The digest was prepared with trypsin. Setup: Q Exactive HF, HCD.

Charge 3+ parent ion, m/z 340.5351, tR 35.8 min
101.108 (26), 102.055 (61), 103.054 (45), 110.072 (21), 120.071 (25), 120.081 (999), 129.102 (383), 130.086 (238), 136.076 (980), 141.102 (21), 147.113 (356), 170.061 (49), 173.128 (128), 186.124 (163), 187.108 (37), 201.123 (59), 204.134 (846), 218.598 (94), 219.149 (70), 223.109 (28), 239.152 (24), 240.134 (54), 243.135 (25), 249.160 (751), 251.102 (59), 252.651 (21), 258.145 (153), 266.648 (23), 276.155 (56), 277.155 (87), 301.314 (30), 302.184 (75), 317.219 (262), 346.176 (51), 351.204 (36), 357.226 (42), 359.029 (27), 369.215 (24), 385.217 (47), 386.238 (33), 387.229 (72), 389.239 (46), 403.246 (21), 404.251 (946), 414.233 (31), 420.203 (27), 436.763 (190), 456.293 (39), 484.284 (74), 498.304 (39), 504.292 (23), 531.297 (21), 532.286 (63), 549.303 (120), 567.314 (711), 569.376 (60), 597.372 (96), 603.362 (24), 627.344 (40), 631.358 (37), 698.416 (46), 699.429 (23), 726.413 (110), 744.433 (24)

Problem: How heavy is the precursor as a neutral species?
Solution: With 1.00728 as the proton mass, (m/z − 1.00728) × 3 = 1018.583 Da.

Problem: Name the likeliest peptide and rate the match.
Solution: FVREVLEK (99%)

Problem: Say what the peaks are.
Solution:
147.113 → y1 +K
276.155 → y2 +E
389.239 → y3 +L
387.229 → y6^2 +REV
436.763 → y7^2 +V
403.246 → b3 +FVR
532.286 → b4 +E
266.648 → b4^2
631.358 → b5 +V
744.433 → b6 +L
129.102 → y1-H2O
130.086 → y1-NH3
258.145 → y2-H2O
219.149 → a2
504.292 → a4
603.362 → a5
385.217 → internal VRE
484.284 → internal VREV
498.304 → internal REVL
101.108 → Imm-K
102.055 → Imm-E
120.081 → Imm-F

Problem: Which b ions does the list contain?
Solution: b3, b4, b5 and b6.

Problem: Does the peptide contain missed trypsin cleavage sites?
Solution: 1 missed, following R3.